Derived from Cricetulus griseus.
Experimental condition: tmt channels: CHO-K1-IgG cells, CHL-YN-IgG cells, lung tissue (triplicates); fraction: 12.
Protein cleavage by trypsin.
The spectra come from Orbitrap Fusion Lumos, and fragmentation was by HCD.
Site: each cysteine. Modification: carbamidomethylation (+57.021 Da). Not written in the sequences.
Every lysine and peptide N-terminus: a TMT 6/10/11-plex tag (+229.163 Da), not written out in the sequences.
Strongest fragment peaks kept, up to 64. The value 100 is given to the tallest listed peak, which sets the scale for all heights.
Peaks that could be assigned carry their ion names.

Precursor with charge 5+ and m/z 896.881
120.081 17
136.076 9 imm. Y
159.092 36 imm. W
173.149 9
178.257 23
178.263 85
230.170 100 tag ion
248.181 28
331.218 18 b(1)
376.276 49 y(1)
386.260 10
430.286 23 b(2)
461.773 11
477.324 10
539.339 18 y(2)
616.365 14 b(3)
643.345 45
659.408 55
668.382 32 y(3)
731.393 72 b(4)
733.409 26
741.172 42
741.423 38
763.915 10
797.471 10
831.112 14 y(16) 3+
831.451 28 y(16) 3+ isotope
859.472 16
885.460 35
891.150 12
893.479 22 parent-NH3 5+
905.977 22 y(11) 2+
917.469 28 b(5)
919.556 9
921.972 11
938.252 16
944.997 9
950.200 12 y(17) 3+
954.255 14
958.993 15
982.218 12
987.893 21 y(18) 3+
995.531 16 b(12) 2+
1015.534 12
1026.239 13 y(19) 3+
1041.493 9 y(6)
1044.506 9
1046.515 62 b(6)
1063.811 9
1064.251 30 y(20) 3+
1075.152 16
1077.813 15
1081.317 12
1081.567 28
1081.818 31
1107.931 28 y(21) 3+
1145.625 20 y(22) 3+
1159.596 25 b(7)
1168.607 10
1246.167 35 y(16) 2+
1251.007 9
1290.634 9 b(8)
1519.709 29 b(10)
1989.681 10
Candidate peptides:
* TVWDWELMNDIKPIWQRPSKEVEEDEYK	high
Mods: only the fixed ones | Molecular formula: C194[13C]16H319N43[15N]4O58S | Intensity explained: 52% | Cleavages seen: 17 of 27 | Protein match: Endoplasmin (Hsp90b1, G3HQM6) | Taxon: Cricetulus griseus | Neutral mass: 4479.369 Da | Order taken from the database: P13-R17, P18-V22, E23-D25